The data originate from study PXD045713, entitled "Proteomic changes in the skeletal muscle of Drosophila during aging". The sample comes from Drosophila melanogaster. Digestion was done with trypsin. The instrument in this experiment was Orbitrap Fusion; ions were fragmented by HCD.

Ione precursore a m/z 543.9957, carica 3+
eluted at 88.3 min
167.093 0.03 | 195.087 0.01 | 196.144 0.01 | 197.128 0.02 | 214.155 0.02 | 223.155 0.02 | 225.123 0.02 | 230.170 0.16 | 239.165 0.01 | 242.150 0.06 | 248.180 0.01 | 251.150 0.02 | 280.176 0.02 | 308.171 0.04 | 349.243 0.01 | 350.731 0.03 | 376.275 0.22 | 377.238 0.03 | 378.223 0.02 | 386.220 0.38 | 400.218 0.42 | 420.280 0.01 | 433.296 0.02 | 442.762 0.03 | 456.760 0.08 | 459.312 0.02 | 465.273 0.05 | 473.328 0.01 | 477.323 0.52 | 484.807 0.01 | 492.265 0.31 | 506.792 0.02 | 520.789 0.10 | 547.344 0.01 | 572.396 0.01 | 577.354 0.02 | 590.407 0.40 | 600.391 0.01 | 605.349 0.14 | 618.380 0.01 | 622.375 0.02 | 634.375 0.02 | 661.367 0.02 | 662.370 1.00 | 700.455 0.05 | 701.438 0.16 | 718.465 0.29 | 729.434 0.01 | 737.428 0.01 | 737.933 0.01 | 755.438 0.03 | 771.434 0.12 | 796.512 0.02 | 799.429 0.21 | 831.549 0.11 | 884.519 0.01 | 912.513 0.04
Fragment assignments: 376.275 y1 +K[+229.1629], 477.323 y2 +T, 239.165 y2^2, 590.407 y3 +I, 718.465 y4 +Q, 831.549 y5 +L, 484.807 y6^2 +H, 377.238 b1 +[+229.1629]-F, 492.265 b2 +D, 605.349 b3 +L, 662.370 b4 +G, 799.429 b5 +H, 400.218 b5^2, 912.513 b6 +L, 456.760 b6^2, 520.789 b7^2 +Q, 459.312 y2-H2O, 572.396 y3-H2O, 700.455 y4-H2O, 701.438 y4-NH3, 350.731 y4-H2O^2, 349.243 a1, 577.354 a3, 634.375 a4, 771.434 a5, 884.519 a6, 167.093 internal GH-CO, 195.087 internal GH, 214.155 internal LQ-CO, 223.155 internal HL-CO, 242.150 internal LQ, 251.150 internal HL, 308.171 internal LGH, 230.170 tag ion
Sequence: [+229.1629]-FDLGHLQITK[+229.1629] [0.99]
Mods: a TMT 6/10/11-plex tag on the N-terminus and a TMT 6/10/11-plex tag on K10
Molecular formula: C70[13C]8H126N16[15N]2O19
Precursor mass error: -0.2 ppm
Cleavages seen: 9 of 9
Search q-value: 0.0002
Measured neutral mass: 1628.965 Da